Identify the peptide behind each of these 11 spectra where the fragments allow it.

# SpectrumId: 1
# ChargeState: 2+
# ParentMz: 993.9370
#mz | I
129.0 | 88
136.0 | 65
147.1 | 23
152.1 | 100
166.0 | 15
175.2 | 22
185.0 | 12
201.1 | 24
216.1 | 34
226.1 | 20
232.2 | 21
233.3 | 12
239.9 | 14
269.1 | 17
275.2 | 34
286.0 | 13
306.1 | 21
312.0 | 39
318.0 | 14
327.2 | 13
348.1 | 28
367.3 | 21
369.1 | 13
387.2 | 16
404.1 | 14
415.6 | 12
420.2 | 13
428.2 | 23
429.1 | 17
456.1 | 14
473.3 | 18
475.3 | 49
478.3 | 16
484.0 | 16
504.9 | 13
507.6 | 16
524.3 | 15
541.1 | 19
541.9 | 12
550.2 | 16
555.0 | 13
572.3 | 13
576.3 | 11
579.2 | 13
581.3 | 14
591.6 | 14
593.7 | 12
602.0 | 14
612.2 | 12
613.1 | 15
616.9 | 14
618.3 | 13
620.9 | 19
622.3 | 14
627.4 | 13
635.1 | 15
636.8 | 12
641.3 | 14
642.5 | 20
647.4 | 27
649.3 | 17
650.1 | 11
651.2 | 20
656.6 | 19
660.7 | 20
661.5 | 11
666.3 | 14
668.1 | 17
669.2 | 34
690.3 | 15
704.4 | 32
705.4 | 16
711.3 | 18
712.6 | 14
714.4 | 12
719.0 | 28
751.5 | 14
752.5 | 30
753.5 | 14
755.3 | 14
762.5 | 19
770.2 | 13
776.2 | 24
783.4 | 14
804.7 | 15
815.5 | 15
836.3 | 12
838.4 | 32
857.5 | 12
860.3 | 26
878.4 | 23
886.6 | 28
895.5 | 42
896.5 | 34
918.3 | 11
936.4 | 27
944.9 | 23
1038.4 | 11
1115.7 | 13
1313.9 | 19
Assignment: SKKES(ph)GEGAEAEGATAEGAK [very likely, 85%]; or S(ph)KKESGEGAEAEGATAEGAK [long shot, 10%]
Mods: phosphorylation on S5 | Matched intensity: 23% | Organism: Mus musculus | Observed mass: 1985.859 Da
Marked peaks for the leading candidate:
y1 147.1
y3 275.2
y4 404.1
y5 475.3
y6 576.3
y7 647.4
y8 704.4
y13^2+ 581.3
b2 216.1
b4 473.3
y1-H2O 129.0
y4-NH3 387.2
b3-NH3 327.2
b5-H2O 622.3
b9-H2O 936.4
a5 612.2
a6 669.2
y8 iso1 705.4

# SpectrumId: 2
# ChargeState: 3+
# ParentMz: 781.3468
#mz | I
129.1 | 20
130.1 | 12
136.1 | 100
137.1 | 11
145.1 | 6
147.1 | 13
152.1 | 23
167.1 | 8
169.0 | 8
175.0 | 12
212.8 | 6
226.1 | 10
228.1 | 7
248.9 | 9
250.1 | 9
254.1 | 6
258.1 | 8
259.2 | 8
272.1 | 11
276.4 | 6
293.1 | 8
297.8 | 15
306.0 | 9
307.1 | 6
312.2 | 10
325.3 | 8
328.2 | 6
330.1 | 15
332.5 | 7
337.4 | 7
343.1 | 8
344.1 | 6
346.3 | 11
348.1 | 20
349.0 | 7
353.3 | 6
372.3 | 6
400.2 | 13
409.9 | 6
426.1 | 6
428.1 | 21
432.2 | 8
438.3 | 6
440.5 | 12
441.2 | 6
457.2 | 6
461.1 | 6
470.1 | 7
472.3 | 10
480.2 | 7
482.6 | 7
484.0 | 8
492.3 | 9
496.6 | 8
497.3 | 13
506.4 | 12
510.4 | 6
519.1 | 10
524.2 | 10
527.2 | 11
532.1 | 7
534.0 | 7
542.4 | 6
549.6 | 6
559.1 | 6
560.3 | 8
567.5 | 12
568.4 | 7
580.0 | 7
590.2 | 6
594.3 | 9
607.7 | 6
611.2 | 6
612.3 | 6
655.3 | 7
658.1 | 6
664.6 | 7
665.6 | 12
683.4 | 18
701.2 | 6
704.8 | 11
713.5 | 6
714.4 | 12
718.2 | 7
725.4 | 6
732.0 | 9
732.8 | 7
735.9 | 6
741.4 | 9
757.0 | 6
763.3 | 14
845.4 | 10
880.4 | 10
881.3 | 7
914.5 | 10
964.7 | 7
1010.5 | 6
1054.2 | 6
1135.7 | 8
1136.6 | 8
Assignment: NREPPPPGS(ph)PPASPGPQS(ph)PSTK [likely, 75%]; or NREPPPPGS(ph)PPAS(ph)PGPQSPSTK [long shot, 20%]
Organism: Mus musculus | Observed mass: 2341.019 Da
Marked peaks for the leading candidate:
y1 147.1
y4 432.2
y11 1136.6
b2^2+ 136.1
b3 400.2
b4 497.3
b5 594.3
b5^2+ 297.8
b6^2+ 346.3
b8 845.4
y1-H2O 129.1
y9-H3PO4 880.4
b4-NH3 480.2
b10-H3PO4^2+ 506.4
a3 372.3
b9-H3PO4 or y18-H2O^2+ 914.5

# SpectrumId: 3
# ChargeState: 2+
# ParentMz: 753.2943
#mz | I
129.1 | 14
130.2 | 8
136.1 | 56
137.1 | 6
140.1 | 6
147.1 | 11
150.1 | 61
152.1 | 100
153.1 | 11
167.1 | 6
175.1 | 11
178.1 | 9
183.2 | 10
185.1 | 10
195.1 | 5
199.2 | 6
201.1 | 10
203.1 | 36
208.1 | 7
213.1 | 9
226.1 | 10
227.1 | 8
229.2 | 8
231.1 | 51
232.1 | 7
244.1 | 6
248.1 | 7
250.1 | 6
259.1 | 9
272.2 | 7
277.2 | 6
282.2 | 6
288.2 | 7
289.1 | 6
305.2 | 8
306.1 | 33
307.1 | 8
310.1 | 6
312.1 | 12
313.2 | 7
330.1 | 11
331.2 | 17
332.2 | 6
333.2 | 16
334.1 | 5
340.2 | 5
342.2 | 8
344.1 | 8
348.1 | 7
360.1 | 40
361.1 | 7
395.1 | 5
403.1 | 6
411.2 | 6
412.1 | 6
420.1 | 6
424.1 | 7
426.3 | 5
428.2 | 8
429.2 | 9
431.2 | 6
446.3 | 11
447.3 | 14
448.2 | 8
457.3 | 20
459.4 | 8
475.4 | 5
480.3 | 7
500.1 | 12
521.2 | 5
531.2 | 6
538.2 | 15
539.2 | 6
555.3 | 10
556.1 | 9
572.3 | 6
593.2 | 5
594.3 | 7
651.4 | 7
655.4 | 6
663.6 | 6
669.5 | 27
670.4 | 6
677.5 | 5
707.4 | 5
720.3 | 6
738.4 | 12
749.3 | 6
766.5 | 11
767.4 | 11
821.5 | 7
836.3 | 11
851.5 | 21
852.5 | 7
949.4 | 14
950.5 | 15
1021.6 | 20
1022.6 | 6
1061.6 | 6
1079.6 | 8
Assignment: TEEVLS(ph)PDGS(ph)PSK [very likely, 95%]
Mods: phosphorylation on S6 and phosphorylation on S10 | Matched intensity: 28% | Organism: Mus musculus | Observed mass: 1504.574 Da
Marked peaks:
y1 147.1
y3 331.2
y5 555.3
b2 231.1
b3 360.1
b4 459.4
y1-H2O 129.1
y4-H2O 480.3
y5-H3PO4 457.3
y5-NH3 538.2
y7-H3PO4 669.5
y7-H2O 749.3
y9-H3PO4 949.4
b2-H2O 213.1
b3-H2O 342.2
b7-H3PO4 738.4
a2 203.1
a4 431.2
b7 or y8-H3PO4 836.3
b3 iso1 361.1
y5-NH3 iso1 539.2

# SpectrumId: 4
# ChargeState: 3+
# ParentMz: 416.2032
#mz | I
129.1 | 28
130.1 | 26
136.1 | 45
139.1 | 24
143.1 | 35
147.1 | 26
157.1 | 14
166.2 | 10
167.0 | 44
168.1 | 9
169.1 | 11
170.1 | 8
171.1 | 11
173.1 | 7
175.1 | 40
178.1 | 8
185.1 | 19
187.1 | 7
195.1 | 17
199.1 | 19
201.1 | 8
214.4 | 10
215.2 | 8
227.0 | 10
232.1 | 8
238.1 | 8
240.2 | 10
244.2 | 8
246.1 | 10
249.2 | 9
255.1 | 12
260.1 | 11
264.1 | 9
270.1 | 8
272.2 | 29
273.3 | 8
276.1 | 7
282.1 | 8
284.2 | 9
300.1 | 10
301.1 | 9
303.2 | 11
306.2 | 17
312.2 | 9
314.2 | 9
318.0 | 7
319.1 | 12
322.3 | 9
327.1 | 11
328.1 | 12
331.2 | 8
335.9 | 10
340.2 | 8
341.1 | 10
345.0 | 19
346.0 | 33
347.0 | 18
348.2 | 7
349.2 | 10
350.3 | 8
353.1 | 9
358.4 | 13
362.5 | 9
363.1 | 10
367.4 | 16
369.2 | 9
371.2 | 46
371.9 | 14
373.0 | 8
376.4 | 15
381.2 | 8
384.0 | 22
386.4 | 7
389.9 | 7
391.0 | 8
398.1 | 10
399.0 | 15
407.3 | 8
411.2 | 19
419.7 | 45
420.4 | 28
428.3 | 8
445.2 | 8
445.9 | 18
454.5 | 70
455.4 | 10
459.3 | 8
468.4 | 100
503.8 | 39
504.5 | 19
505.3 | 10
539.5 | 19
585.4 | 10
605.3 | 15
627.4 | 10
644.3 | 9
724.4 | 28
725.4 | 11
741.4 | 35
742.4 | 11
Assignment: AAVS(ph)PPSERPR [near certain, 99%]
Mods: phosphorylation on S4 | Matched intensity: 23% | Organism: Mus musculus | Observed mass: 1245.588 Da
Marked peaks:
y1 175.1
y2 272.2
y3 428.3
y5 644.3
y6 741.4
y6^2+ 371.2
y7^2+ 419.7
b2 143.1
b7^2+ 346.0
y8-H3PO4^2+ 454.5
b4-H2O 391.0
y6 iso1 742.4

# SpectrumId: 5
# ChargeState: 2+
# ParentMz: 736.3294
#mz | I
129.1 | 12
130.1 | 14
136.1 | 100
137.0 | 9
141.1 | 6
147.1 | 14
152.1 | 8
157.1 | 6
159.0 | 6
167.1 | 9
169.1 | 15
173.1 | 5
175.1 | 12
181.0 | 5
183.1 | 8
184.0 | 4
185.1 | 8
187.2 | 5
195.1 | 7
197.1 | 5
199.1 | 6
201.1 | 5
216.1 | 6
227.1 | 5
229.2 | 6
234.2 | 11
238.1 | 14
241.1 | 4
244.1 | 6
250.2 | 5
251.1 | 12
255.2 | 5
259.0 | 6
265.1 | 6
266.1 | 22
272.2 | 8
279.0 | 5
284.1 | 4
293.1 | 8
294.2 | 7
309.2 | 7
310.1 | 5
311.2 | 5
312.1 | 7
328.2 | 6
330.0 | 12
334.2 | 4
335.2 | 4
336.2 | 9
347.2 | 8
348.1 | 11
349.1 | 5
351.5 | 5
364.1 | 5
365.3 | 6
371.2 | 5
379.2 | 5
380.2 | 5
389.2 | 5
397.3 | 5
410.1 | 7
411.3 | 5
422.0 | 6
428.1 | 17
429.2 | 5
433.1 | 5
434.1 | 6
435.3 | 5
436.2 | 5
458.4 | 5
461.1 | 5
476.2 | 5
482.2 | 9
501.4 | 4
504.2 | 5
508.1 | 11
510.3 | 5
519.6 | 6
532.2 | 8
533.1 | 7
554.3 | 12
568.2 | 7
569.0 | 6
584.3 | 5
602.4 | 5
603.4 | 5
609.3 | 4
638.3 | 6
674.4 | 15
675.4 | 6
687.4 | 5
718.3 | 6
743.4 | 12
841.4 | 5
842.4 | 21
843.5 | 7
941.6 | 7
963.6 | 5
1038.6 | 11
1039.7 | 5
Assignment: APS(ph)PVVS(ph)PTELSK [near certain, 99%]
Mods: phosphorylation on S3 and phosphorylation on S7 | Matched intensity: 26% | Organism: Mus musculus | Observed mass: 1470.644 Da
Marked peaks:
y1 147.1
y2 234.2
y3 347.2
y4 476.2
y6 674.4
y7 841.4
b2 169.1
b3 336.2
b4 433.1
b5 532.2
y1-H2O 129.1
y1-NH3 130.1
y7-H3PO4 743.4
y8-H3PO4 842.4
y9-H3PO4 941.6
y10-H3PO4 1038.6
b3-H3PO4 238.1
a2 141.1
a5 504.2
y6 iso1 675.4
y8-H3PO4 iso1 843.5

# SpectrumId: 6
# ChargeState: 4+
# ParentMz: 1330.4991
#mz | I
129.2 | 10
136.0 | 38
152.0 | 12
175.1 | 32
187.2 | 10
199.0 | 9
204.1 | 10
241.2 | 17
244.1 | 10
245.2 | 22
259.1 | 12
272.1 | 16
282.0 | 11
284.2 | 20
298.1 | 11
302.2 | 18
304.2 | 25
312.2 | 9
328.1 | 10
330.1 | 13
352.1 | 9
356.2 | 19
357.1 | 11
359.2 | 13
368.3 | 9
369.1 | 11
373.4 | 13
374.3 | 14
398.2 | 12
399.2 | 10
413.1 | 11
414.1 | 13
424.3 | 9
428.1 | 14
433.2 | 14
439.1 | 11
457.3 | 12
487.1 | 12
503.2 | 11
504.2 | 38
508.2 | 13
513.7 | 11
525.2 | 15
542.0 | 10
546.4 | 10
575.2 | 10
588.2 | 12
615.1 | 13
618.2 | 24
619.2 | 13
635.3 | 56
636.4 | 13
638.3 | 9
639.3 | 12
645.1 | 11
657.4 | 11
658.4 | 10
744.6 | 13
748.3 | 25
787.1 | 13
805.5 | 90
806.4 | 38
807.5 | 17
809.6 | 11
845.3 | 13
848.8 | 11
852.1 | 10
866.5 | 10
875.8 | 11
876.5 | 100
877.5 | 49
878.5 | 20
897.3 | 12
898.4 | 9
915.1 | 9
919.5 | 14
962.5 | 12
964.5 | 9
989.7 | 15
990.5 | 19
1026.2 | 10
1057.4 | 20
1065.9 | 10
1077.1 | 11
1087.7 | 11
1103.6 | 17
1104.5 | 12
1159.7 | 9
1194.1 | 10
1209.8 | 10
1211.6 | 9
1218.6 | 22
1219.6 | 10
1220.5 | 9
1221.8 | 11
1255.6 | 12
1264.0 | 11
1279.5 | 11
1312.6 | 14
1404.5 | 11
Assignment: unassigned
Observed mass: 5317.967 Da

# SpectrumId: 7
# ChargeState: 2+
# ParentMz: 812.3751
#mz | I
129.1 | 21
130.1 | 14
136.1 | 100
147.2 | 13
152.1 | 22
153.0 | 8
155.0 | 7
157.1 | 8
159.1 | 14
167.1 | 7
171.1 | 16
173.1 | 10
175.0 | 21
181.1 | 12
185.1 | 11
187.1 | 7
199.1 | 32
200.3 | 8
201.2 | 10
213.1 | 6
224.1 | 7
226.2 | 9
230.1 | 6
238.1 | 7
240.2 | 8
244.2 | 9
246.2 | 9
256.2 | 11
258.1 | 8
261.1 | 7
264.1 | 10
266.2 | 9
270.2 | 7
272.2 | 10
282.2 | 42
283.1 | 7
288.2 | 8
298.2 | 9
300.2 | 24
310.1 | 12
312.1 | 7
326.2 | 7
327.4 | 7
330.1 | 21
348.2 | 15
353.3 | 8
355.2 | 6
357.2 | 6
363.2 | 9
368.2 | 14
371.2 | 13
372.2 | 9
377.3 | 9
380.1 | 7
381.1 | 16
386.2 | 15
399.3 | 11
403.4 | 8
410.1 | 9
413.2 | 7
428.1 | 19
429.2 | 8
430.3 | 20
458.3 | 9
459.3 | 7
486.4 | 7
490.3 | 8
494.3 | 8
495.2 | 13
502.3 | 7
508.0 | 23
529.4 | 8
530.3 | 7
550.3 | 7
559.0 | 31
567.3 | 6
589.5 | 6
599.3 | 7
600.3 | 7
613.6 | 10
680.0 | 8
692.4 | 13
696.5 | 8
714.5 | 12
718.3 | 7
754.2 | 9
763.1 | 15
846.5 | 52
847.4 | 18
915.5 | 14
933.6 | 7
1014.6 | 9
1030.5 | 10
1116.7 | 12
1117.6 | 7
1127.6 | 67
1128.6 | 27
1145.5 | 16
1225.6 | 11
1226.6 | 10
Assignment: TPTVPDS(ph)PGYVGPTR [near certain, 99%]
Mods: phosphorylation on S7 | Matched intensity: 38% | Organism: Mus musculus | Observed mass: 1622.736 Da
Marked peaks:
y1 175.0
y4 430.3
y5 529.4
y6 692.4
y8 846.5
y11 1225.6
b2 199.1
b3 300.2
b4 399.3
y1-H2O 157.1
y3-H2O 355.2
y4-NH3 413.2
y9-H3PO4 915.5
y10-H3PO4 1030.5
y11-H3PO4 1127.6
b2-H2O 181.1
b3-H2O 282.2
a2 171.1
a3 272.2
Y immonium 136.1
y8 iso1 847.4

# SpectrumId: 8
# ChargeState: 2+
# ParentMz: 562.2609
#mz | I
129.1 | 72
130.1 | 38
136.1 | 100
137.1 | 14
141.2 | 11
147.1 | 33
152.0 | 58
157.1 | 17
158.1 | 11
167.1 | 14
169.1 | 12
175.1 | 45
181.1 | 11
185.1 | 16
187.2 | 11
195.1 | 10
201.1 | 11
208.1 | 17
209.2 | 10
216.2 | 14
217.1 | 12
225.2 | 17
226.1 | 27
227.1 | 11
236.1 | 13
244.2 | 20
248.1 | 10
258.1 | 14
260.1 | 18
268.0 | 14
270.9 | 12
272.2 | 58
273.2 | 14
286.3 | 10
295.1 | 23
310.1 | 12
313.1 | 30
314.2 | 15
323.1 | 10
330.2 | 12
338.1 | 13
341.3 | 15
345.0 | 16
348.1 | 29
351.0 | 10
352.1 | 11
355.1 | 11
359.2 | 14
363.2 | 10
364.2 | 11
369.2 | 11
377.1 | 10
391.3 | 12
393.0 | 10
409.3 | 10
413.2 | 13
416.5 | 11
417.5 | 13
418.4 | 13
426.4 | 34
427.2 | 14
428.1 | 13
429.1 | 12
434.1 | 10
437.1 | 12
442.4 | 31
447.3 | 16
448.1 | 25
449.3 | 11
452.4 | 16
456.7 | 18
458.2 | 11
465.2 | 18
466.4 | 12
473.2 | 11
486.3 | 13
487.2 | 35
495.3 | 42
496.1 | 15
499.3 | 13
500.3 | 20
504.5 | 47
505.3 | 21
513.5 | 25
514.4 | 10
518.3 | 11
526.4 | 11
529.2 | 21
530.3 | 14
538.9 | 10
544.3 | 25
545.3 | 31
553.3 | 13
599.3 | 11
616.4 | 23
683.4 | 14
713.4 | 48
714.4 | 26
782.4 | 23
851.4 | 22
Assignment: RRPAWS(ph)DR [very likely, 90%]; or KERDSPS(ph)PK [long shot, 5%]
Mods: phosphorylation on S6 | Matched intensity: 18% | Observed mass: 1122.507 Da
Marked peaks for the leading candidate:
y1 175.1
b2 313.1
y1-H2O 157.1
y3-H3PO4 359.2
y4-H3PO4 545.3
y6-H3PO4 713.4
b2-H2O 295.1
b7-H3PO4 851.4
b7-H3PO4^2+ 426.4
a1 129.1
p-H2O^2+ 553.3

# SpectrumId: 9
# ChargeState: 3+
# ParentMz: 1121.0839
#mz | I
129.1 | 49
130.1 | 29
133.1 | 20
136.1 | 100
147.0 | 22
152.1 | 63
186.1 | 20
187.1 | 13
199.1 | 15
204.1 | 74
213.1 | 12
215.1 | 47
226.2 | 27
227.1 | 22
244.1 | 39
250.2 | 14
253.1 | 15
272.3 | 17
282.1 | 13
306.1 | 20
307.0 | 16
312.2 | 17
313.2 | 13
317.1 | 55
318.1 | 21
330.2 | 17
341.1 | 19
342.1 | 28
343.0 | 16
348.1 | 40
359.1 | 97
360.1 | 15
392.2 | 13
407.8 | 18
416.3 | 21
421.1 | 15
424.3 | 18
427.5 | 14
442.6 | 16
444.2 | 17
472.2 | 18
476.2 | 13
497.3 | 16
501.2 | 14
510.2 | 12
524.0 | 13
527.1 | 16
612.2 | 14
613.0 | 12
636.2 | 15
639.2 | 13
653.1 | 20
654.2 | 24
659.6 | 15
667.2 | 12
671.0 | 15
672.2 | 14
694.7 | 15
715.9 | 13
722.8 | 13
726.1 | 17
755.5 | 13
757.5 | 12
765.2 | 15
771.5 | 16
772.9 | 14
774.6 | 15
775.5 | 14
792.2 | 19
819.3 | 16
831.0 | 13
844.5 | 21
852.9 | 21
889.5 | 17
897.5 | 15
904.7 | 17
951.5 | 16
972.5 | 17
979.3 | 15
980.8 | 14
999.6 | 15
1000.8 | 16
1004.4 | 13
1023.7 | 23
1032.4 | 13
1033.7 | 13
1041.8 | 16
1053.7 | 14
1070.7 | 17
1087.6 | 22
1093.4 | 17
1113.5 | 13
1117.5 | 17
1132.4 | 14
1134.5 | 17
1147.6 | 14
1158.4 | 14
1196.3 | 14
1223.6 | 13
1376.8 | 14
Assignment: DQDLYS(ph)DKS(ph)DKENDPEHDES(ph)DNEVLGK [very likely, 95%]
Mods: phosphorylation on S6, phosphorylation on S9 and phosphorylation on S20 | Matched intensity: 31% | Organism: Mus musculus | Observed mass: 3360.230 Da
Marked peaks:
y1 147.0
y2 204.1
y3 317.1
y4 416.3
y15^2+ 889.5
b2 244.1
b3 359.1
b4 472.2
y1-H2O 129.1
y9-H3PO4 972.5
y10-H3PO4 1087.6
b3-H2O 341.1
b3-NH3 342.1
b7-H3PO4 819.3
a4 444.2
Y immonium 136.1
b3 iso1 360.1

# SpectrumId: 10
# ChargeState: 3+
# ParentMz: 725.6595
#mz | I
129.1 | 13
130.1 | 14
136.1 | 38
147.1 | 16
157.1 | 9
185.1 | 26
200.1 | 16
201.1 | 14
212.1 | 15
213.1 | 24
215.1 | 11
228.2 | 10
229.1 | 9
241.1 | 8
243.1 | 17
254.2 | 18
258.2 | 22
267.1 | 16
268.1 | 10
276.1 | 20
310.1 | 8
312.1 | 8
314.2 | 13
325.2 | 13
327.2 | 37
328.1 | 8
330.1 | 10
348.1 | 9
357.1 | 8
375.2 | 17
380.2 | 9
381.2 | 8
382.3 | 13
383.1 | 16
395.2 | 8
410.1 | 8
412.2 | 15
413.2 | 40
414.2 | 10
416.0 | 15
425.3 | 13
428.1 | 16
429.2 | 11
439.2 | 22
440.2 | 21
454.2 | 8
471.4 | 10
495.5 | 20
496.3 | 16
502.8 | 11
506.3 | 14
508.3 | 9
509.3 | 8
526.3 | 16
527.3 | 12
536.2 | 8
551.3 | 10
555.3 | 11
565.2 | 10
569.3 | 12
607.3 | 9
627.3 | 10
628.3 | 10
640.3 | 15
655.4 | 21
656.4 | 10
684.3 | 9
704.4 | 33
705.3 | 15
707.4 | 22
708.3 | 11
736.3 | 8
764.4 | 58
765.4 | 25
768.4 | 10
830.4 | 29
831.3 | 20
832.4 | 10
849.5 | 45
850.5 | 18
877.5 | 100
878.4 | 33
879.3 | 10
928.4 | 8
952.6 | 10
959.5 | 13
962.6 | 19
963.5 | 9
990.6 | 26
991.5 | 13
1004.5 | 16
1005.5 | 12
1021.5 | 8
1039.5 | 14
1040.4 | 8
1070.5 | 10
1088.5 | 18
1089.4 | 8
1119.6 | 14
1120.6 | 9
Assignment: DPNIEALNGNSS(ph)DIEIHEK [likely, 75%]; or DPNIEALNGNS(ph)SDIEIHEK [long shot, 20%]
Organism: Mus musculus | Observed mass: 2173.957 Da
Marked peaks for the leading candidate:
y1 147.1
y2 276.1
y3 413.2
y4 526.3
y14^3+ 536.2
b2 213.1
b3 327.2
b6 640.3
b13^2+ 704.4
y1-H2O 129.1
y1-NH3 130.1
y3-H2O 395.2
y4-H2O 508.3
y8-H3PO4 952.6
y9-H3PO4 1039.5
b3-NH3 310.1
b5-H2O 551.3
b7-NH3 736.3
b8-H2O 849.5
a2 185.1
b5 or y9^2+ 569.3
y5 or b13-H3PO4^2+ 655.4
y6 or y13^2+ 768.4
y3 iso1 414.2
b8-H2O iso1 850.5
y9-H3PO4 iso1 1040.4

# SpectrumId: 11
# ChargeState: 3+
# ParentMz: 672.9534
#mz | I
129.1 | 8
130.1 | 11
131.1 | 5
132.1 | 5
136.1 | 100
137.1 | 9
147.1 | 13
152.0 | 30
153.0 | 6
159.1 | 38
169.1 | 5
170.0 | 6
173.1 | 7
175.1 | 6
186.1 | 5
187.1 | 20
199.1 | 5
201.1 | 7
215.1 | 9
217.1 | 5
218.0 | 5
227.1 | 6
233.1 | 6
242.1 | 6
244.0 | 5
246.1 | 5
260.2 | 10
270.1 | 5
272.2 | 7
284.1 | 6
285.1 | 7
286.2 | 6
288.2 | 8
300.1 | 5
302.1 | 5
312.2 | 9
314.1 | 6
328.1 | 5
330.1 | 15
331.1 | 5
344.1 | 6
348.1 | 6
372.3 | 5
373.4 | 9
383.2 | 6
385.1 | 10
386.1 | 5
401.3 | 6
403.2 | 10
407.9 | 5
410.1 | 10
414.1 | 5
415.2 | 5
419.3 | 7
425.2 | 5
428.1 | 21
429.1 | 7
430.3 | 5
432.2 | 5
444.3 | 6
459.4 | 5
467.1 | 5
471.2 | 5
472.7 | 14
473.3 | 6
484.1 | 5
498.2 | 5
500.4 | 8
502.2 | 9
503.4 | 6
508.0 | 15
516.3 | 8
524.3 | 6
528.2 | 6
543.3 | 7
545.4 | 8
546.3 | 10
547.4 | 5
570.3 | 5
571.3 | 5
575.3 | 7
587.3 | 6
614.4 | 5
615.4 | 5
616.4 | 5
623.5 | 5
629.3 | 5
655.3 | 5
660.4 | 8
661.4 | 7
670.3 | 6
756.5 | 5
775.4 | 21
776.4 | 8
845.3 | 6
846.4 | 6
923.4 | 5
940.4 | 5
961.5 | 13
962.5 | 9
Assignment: GTGQSDDS(ph)DIWDDTALIK [very likely, 85%]; or GTGQS(ph)DDSDIWDDTALIK [long shot, 15%]
Mods: phosphorylation on S8 | Matched intensity: 21% | Organism: Mus musculus | Observed mass: 2015.838 Da
Marked peaks for the leading candidate:
y1 147.1
y2 260.2
y3 373.4
y3^2+ 187.1
y4 444.3
y5 545.4
y6 660.4
y7 775.4
y8 961.5
b4 344.1
b6 546.3
y1-H2O 129.1
y1-NH3 130.1
b9-H3PO4 845.3
a5 403.2
b6 iso1 547.4
y7 iso1 776.4
y8 iso1 962.5

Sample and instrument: Sample species: Mus musculus. The instrument in this experiment was Orbitrap Fusion Lumos. Expect fragment mass errors of up to 0.5 m/z.